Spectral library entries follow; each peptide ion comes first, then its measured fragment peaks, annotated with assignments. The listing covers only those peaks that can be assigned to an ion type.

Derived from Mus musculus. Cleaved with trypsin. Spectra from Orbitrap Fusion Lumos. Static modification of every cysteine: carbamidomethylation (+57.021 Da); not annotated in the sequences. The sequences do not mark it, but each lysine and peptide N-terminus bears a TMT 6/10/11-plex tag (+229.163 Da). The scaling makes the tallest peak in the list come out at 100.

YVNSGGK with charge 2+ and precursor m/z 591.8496
[136.076 3] [immonium Y]
[230.170 100] [tag ion]
[365.239 13] [a1]
[376.276 15] [y1]
[393.234 24] [b1]
[433.298 10] [y2]
[464.308 3] [a2]
[490.319 8] [y3]
[492.302 8] [b2]
[559.336 15] [y4-H2O]
[577.350 7] [y4]
[583.334 4] [prec-NH3^2+]
[606.345 8] [b3]
[665.383 3] [a4]
[674.367 2] [y5-NH3]
[691.394 15] [y5]
[693.376 4] [b4]
[750.397 2] [b5]
[790.462 13] [y6]
ID confidence: 99%